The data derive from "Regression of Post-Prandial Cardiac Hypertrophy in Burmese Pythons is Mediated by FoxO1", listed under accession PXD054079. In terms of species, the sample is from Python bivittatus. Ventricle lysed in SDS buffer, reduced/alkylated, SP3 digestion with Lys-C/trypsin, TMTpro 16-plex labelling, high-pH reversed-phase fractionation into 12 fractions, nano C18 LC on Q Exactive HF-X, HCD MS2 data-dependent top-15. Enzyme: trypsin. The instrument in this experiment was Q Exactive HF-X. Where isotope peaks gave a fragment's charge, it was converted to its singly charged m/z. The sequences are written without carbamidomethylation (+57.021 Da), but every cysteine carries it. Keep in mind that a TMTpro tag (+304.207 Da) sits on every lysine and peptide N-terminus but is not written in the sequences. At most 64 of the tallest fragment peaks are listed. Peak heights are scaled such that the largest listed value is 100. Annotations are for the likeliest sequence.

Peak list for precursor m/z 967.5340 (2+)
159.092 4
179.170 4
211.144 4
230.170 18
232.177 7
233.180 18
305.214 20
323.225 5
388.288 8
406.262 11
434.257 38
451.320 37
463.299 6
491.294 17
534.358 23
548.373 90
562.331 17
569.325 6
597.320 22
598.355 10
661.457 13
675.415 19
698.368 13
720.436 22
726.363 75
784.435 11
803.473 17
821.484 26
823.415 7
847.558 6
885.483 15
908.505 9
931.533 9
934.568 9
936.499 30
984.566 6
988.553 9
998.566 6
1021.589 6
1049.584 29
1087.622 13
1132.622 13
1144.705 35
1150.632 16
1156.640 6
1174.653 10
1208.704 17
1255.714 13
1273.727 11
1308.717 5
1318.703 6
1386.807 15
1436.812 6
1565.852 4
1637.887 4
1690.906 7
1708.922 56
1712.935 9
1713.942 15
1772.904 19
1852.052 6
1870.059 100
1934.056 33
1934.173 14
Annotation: 159.092 imm. W; 305.214 intact tag; 406.262 a1+; 434.257 b1+; 451.320 y1+; 534.358 y2-CH4SO+; 569.325 a2+; 597.320 b2+; 598.355 y2+; 698.368 a3+; 720.436 y3-CH4SO+; 726.363 b3+; 784.435 y3+; 821.484 y4-CH4SO+; 823.415 b4+; 885.483 y4+; 908.505 a5+; 934.568 y5-CH4SO+; 936.499 b5+; 998.566 y5+; 1021.589 a6+; 1049.584 b6+; 1132.622 b7-H2O+; 1144.705 y7-CH4SO+; 1150.632 b7+; 1208.704 y7+; 1318.703 b8-H2O+; 1436.812 y9-CH4SO+; 1934.056 parent+
Proposed peptides:
#1 EYEPLLTWM(ox)K - very strong
Modified residues: oxidation on M9 | Molecular formula: C78[13C]14H142N14[15N]4O24S | Theoretical neutral mass: 1933.0516 Da | Precursor error: +0.9 ppm | Matched intensity: 49% | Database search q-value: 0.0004 | Protein match: Endoplasmin (HSP90B1, A0A9F2R6Z0) | Observed mass: 1933.053 Da